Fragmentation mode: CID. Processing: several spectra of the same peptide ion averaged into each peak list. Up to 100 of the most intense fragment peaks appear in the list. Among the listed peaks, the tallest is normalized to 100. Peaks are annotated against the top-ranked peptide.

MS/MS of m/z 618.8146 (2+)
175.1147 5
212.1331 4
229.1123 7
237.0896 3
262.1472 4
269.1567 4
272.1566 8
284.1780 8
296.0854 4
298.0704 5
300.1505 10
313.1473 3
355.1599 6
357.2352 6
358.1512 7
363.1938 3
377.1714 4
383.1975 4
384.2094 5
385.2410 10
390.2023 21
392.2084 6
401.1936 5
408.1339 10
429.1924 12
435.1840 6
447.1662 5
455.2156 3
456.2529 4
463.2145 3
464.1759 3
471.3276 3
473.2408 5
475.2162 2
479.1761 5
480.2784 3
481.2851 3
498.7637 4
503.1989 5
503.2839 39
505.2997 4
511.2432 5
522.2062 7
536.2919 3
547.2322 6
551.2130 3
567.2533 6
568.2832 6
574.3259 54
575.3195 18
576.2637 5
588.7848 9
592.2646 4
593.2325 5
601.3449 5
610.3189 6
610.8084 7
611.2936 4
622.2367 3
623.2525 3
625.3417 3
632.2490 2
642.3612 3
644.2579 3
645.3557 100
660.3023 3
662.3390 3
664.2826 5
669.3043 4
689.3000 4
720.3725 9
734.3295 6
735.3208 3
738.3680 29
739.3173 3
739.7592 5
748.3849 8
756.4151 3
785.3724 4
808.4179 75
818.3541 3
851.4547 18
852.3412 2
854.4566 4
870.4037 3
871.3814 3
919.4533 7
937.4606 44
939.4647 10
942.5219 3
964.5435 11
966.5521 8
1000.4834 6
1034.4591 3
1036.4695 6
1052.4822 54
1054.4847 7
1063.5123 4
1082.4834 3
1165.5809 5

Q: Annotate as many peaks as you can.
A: y1 (175.1147) | y2 (262.1472) | y3 (390.2023) | y4 (503.2839) | y5 (574.3259) | y6 (645.3557) | y7 (808.4179) | y8 (937.4606) | y9 (1052.4822) | y10 (1165.5809) | b3 (300.1505) | b4 (429.1924) | b5 (592.2646) | b7 (734.3295) | y8-H2O (919.4533) | y9-H2O (1034.4591) | a3 (272.1566) | a4 (401.1936) | internal LD (229.1123) | internal LDE (358.1512) | internal DEY (408.1339) | internal EYAA (435.1840) | internal DEYA (479.1761) | y5 isotope (575.3195) | b7 isotope (735.3208)

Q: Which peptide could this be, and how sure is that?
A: ALDEYAAIQSR - 99%